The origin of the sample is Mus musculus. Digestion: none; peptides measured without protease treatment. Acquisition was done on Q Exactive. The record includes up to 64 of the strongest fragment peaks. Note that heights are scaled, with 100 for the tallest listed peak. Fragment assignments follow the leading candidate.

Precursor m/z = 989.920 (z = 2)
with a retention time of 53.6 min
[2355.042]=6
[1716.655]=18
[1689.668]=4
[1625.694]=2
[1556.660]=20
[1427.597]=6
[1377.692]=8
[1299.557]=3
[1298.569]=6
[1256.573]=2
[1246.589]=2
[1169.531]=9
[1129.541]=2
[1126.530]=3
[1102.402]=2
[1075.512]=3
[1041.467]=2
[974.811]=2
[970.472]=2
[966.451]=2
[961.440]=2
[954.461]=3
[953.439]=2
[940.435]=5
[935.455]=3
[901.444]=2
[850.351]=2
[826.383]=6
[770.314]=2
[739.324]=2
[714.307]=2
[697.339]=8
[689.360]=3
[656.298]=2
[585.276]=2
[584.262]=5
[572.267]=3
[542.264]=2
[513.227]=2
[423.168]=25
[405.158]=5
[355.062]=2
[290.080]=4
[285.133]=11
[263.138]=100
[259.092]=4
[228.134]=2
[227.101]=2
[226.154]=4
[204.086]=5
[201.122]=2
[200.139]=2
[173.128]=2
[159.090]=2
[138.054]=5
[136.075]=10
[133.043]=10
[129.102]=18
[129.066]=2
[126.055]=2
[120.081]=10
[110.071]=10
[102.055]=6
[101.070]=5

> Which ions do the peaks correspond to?
101.070 -> Q immonium | 102.055 -> E immonium | 110.071 -> H immonium | 120.081 -> F immonium | 133.043 -> C(cam) immonium | 259.092 -> EE internal | 263.138 -> y(2) | 285.133 -> b(2) | 290.080 -> EC[Carbamidomethyl] internal | 405.158 -> y(3)-H2O | 423.168 -> y(3) | 513.227 -> b(4) | 542.264 -> PMAIE internal | 584.262 -> b(5) | 585.276 -> b(10)²⁺ | 697.339 -> b(6) | 714.307 -> b(12)²⁺ | 770.314 -> b(13)-NH3²⁺ | 826.383 -> b(7) | 850.351 -> b(14)-NH3²⁺ | 940.435 -> b(8) | 1041.467 -> b(9) | 1169.531 -> b(10) | 1298.569 -> b(11) | 1427.597 -> b(12) | 1556.660 -> b(13) | 1716.655 -> b(14)

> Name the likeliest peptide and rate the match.
* FHPMAIENTQEEEC[Carbamidomethyl]PF - confident, 99%

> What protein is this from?
Trefoil factor 1 (Tff1, Q08423), residues 72 to 87.

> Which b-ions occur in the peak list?
b2, b4, b5, b6, b7, b8, b9, b10, b11, b12, b13 and b14.

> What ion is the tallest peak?
m/z 263.138 represents y(2), namely the last 2 residues (PF), charge 1+.

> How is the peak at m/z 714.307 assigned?
The signal at m/z 714.307 corresponds to b(12)²⁺, namely the first 12 residues (FHPMAIENTQEE), charge 2+.